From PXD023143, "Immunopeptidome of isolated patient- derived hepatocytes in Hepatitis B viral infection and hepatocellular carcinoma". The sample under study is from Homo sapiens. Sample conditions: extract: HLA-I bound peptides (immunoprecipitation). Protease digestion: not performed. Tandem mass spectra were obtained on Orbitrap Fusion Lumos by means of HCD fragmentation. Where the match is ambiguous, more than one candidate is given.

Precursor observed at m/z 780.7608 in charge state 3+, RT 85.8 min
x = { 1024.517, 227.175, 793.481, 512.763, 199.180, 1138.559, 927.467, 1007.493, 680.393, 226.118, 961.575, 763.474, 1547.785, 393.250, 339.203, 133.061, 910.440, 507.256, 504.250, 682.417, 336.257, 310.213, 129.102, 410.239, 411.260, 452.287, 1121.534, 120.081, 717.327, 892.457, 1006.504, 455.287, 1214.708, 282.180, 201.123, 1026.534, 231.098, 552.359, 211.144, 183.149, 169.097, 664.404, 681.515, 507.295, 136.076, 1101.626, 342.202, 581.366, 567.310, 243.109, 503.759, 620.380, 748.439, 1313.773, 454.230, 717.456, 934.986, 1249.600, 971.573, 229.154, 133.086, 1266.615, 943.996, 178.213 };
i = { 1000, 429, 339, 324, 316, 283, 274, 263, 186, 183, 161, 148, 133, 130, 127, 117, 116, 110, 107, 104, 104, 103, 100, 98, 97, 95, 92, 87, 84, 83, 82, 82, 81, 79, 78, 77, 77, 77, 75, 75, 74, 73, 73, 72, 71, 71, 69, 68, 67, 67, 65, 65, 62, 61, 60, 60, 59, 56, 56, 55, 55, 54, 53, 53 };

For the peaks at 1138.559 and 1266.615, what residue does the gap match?
Delta = 128.056; match: glutamine (Q) (residue mass 128.059).

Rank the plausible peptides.
ILLDPGALPALQNPPIRGGEGQN, near certain

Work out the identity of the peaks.
y1+ 133.061
y7+ 717.327
y9+ 927.467
y10+ 1024.517
y10++ 512.763
y11+ 1138.559
y12+ 1266.615
y15+ 1547.785
b2+ 227.175
b4+ 455.287
b7+ 680.393
b8+ 793.481
b10+ 961.575
y2-H2O+ 243.109
y9-NH3+ 910.440
y10-H2O+ 1006.504
y10-NH3+ 1007.493
y10-H2O++ 503.759
y10-NH3++ 504.250
y11-NH3+ 1121.534
y12-NH3+ 1249.600
y19-NH3++ 934.986
a2+ 199.180
internal PA 169.097
internal LP-CO 183.149
internal LP 211.144
internal PGA 226.118
internal ALP 282.180
internal PGAL 339.203
internal LLD 342.202
internal PALQ 410.239
internal PGALPA 507.295

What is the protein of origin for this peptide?
Transforming growth factor beta receptor type 3 (TGFBR3, Q03167), residues 376 to 398.

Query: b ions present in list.
b2, b4, b7, b8 and b10.

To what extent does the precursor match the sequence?
m/z calculated: 780.7605. Resulting error: +0.4 ppm.